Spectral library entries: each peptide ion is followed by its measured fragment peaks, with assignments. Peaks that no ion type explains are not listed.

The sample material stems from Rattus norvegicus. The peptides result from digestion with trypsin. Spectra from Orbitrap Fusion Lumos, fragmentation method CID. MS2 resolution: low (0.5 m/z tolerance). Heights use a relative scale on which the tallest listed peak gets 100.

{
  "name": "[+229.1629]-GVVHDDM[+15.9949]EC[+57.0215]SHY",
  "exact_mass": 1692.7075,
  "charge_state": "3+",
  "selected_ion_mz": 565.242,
  "mass_to_charge": [319.20, 369.28, 386.25, 426.82, 467.28, 468.45, 485.26, 486.43, 500.39, 504.97, 559.24, 622.33, 644.89, 679.38, 688.38, 756.95, 842.23, 957.36, 1072.33, 1073.32],
  "rel": [12, 41, 12, 61, 20, 7, 70, 17, 22, 100, 95, 10, 26, 38, 28, 28, 19, 12, 24, 8],
  "ann": ["y_2", "b_5++", "b_2", "b_6++", "b_3-H2O", "b_3-H2O isotope", "b_3", "b_3 isotope", "b_7++", "b_11+++", "prec-H2O+++", "b_4", "b_9++", "b_10-H2O++", "b_10++", "b_11++", "y_6", "y_7", "y_8", "y_8 isotope"]
}
Posterior probability: 0.99

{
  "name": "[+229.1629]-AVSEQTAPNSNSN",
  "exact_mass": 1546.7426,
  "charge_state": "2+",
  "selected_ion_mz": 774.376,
  "mass_to_charge": [400.26, 614.24, 615.20, 632.26, 633.23, 703.29, 744.36, 765.35, 804.27, 845.46, 916.51, 917.56, 932.39, 1127.57, 1148.49, 1214.58],
  "rel": [3, 3, 9, 75, 3, 7, 5, 17, 4, 9, 100, 2, 2, 2, 4, 2],
  "ann": ["b_2", "y_6-H2O", "y_6-NH3", "y_6", "y_6 isotope", "y_7", "b_5", "prec-H2O++", "y_8", "b_6", "b_7", "b_7 isotope", "y_9", "b_9", "y_11", "b_10"]
}
Posterior probability: 0.99

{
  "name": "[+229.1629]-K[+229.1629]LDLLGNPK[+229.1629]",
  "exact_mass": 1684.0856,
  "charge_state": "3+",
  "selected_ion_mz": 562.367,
  "mass_to_charge": [376.22, 408.38, 464.95, 473.26, 474.31, 521.57, 549.96, 607.15, 644.36, 645.28, 655.37, 757.37, 758.49, 870.53, 871.51, 1098.72],
  "rel": [9, 100, 20, 31, 7, 47, 17, 51, 19, 7, 3, 8, 3, 21, 10, 2],
  "ann": ["y_1", "b_3++", "b_4++", "y_2", "y_2 isotope", "b_5++", "y_8++ or b_6++", "b_7++", "y_4", "y_4 isotope", "b_8++", "y_5", "y_5 isotope", "y_6", "y_6 isotope", "b_6"]
}
Posterior probability: 0.99

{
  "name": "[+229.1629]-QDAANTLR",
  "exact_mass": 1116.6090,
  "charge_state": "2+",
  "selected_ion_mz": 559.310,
  "mass_to_charge": [175.17, 288.16, 330.27, 358.21, 473.23, 474.27, 486.13, 544.23, 550.23, 574.22, 615.27, 645.32, 646.32, 729.33, 742.34, 760.35, 761.25, 812.36, 830.46, 915.49, 925.44, 943.52],
  "rel": [13, 3, 7, 12, 100, 5, 5, 25, 42, 17, 13, 97, 6, 13, 5, 35, 4, 10, 23, 5, 12, 22],
  "ann": ["y_1", "y_2", "a_1", "b_1", "b_2", "b_2 isotope", "y_4-NH3", "b_3", "prec-H2O++", "y_5", "b_4", "y_6", "y_6 isotope", "b_5", "y_7-H2O", "y_7", "y_7 isotope", "b_6-H2O", "b_6", "a_7", "b_7-H2O", "b_7"]
}
Posterior probability: 0.99